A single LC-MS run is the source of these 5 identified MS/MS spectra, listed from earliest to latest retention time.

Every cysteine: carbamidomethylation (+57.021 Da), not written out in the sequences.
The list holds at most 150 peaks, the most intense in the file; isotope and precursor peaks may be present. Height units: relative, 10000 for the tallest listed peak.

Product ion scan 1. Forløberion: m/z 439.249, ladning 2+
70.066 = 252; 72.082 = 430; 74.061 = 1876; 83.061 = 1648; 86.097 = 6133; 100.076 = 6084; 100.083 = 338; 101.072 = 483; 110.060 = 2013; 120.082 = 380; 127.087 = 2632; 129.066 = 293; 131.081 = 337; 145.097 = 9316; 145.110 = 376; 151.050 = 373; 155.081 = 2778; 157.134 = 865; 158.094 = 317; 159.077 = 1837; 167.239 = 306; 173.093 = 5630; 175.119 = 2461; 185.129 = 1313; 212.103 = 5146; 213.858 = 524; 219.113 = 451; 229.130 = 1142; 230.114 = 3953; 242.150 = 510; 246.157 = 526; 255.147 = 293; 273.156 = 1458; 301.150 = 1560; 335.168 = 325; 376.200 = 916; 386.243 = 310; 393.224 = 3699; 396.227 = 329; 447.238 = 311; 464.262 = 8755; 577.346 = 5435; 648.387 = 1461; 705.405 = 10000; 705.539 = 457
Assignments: 705.405 is y7 | 145.097 is a2 | 464.262 is y4 | 86.097 is imm L/I | 173.093 is b2 | 577.346 is y5 | 212.103 is b3-H2O | 230.114 is b3 | 393.224 is y3 | 155.081 is b2-H2O | 175.119 is y1 | 74.061 is imm T | 159.077 is TG internal | 301.150 is b4 | 648.387 is y6 | 273.156 is a4 | 185.129 is AL internal | 229.130 is y2-NH3 | 376.200 is y3-NH3 | 157.134 is AL-CO internal | 246.157 is y2 | 242.150 is GAL internal | 101.072 is GA-CO internal | 219.113 is AF internal | 120.082 is imm F | 131.081 is TG-CO internal | 396.227 is b5-H2O | 158.094 is y1-NH3 | 447.238 is y4-NH3 | 129.066 is GA internal
What it could be: {"ATGALAFAR": "99%"}
Matched intensity: 83%; Cleavages seen: 7 of 8; Measured neutral mass: 876.483 Da

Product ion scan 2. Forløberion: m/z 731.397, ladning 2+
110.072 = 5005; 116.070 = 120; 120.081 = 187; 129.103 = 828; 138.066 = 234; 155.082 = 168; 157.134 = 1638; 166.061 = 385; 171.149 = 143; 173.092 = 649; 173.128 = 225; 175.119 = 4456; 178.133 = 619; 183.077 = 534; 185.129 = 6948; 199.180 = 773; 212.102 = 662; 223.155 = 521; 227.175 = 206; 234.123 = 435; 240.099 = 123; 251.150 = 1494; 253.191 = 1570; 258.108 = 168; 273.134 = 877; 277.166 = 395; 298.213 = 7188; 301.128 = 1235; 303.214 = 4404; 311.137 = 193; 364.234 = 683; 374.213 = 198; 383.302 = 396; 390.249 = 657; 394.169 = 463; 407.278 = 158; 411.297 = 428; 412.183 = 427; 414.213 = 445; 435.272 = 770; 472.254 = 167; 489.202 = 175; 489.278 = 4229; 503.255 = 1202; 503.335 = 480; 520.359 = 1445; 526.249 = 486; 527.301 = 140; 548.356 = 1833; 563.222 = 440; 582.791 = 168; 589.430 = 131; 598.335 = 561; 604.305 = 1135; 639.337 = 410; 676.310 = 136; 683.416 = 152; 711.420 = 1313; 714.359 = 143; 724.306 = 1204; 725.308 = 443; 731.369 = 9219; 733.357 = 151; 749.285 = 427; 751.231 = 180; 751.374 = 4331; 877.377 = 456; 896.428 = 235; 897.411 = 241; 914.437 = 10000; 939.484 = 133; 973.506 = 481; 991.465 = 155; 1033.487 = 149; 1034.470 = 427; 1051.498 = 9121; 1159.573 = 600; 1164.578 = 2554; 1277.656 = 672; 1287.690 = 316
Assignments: 914.437 is y7 | 1051.498 is y8 | 298.213 is b3 | 185.129 is b2 | 110.072 is imm H | 175.119 is y1 | 303.214 is y2 | 751.374 is y6 | 489.278 is y4 | 1164.578 is y9 | 548.356 is b5 | 157.134 is a2 | 251.150 is LH internal | 520.359 is a5 | 711.420 is b6 | 301.128 is HY internal | 604.305 is y5 | 273.134 is HY-CO internal | 199.180 is LL-CO internal | 435.272 is ALLH internal | 364.234 is LLH internal | 1277.656 is y10 | 1159.573 is b10 | 223.155 is LH-CO internal | 526.249 is y8 2+ | 973.506 is b8 | 414.213 is LHY internal | 563.222 is HYFD internal | 411.297 is b4 | 1034.470 is y8-NH3 | 639.337 is y10 2+ | 383.302 is a4 | 897.411 is y7-NH3 | 896.428 is y7-H2O | 227.175 is LL internal | 311.137 is YF internal | 120.081 is imm F | 582.791 is y9 2+ | 472.254 is y4-NH3 | 733.357 is y6-H2O | 1033.487 is y8-H2O | 527.301 is LLHY internal
What it could be: {"IALLHYFDGEKR": "99%"}
Matched intensity: 76%; Cleavages seen: 9 of 11; Measured neutral mass: 1460.779 Da

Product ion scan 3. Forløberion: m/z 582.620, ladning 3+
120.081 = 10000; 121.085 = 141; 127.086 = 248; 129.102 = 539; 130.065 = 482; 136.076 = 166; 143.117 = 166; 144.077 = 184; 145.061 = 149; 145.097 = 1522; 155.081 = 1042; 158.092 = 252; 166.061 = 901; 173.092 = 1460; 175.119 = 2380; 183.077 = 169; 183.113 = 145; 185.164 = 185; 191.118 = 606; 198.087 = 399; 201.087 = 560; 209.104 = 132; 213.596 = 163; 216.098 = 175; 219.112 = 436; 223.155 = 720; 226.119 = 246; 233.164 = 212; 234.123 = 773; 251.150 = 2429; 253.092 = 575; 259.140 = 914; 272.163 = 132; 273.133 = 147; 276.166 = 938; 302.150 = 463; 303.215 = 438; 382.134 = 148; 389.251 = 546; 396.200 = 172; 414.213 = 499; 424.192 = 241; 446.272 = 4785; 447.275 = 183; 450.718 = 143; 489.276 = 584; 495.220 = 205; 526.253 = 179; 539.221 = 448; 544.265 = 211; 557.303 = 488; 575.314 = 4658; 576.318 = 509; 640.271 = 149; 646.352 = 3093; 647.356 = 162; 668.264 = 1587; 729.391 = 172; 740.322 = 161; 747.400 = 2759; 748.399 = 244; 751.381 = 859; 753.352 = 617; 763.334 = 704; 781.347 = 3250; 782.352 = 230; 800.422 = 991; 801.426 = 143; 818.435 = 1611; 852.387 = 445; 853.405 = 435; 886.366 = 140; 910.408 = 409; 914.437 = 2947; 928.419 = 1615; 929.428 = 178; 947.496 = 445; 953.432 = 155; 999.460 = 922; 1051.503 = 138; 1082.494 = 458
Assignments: 120.081 is imm F | 446.272 is y4 | 575.314 is y5 | 781.347 is b8 | 646.352 is y6 | 747.400 is y7 | 175.119 is y1 | 928.419 is b9 | 818.435 is y8 | 668.264 is b7 | 145.097 is AT-CO internal | 173.092 is AT internal | 155.081 is AT-H2O internal | 800.422 is y8-H2O | 276.166 is y2 | 999.460 is b10 | 259.140 is y2-NH3 | 763.334 is b8-H2O | 753.352 is a8 | 191.118 is FA-CO internal | 253.092 is HD internal | 201.087 is AE internal | 389.251 is y3 | 576.318 is y5 isotope | 557.303 is y5-H2O | 1082.494 is b11-H2O | 539.221 is b6 | 947.496 is y9-H2O | 219.112 is FA internal | 910.408 is b9-H2O | 198.087 is b3-H2O | 158.092 is y1-NH3 | 748.399 is y7 isotope | 424.192 is b5 | 782.352 is b8 isotope | 495.220 is HDEL internal | 447.275 is y4 isotope | 929.428 is b9 isotope | 216.098 is b3 | 729.391 is y7-H2O | 396.200 is a5 | 183.077 is AE-H2O internal | 647.356 is y6 isotope | 640.271 is a7 | 145.061 is b2 | 382.134 is HDE internal | 801.426 is y8-H2O isotope | 121.085 is imm F isotope | 272.163 is GIT internal | 209.104 is AH internal
What it could be: {"GSAAHDELFATAEGITR": "99%"}
Matched intensity: 78%; Cleavages seen: 14 of 16; Measured neutral mass: 1744.838 Da

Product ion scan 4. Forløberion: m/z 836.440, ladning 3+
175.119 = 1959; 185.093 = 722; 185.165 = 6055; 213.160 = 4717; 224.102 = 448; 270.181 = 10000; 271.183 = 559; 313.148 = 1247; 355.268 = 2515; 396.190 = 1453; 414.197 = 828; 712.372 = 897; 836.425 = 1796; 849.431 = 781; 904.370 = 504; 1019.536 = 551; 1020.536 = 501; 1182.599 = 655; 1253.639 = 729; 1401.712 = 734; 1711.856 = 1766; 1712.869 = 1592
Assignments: 270.181 is b3 | 185.165 is a2 | 213.160 is b2 | 175.119 is y1 | 1711.856 is y15 | 1712.869 is y15 isotope | 313.148 is PSGA internal | 712.372 is y6 | 414.197 is PSGAT internal | 849.431 is y7 | 1253.639 is y11 | 185.093 is PS internal | 1182.599 is y10 | 271.183 is b3 isotope | 1019.536 is y9 | 1020.536 is y9 isotope
What it could be: {"VIGLPSGATPVDFAYAVHTEIGHR": "90%"}
Matched intensity: 82%; Cleavages seen: 9 of 23; Measured neutral mass: 2506.298 Da

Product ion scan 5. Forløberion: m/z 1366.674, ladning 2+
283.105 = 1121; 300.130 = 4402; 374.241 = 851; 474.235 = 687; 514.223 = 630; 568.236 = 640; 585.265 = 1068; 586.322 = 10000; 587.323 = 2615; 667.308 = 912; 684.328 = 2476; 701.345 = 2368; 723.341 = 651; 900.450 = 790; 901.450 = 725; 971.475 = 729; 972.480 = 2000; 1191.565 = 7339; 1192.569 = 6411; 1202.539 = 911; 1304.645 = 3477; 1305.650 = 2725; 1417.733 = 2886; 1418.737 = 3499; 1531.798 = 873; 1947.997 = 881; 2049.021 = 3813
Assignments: 586.322 is y5 | 1191.565 is y11 | 1192.569 is y11 isotope | 300.130 is b3 | 1418.737 is y13 isotope | 1304.645 is y12 | 1417.733 is y13 | 1305.650 is y12 isotope | 587.323 is y5 isotope | 684.328 is b7 | 701.345 is y6 | 972.480 is y9 isotope | 283.105 is b3-NH3 | 585.265 is b6 | 667.308 is b7-NH3 | 374.241 is y3 | 900.450 is y8 | 971.475 is y9 | 901.450 is y8 isotope | 568.236 is b6-NH3 | 514.223 is b5
What it could be: {"NGQVDAVTTDEAILIGYAAQDPDNLK as its M+1 isotope": "90%"}
Matched intensity: 88%; Cleavages seen: 12 of 25; Measured neutral mass: 2731.333 Da (M+1 peak)

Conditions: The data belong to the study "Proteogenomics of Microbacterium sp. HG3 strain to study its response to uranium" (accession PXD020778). Material from Microbacterium sp. was analysed. Experimental condition: strain: HG3. Proteolytic enzyme: trypsin. The instrument was Q Exactive HF.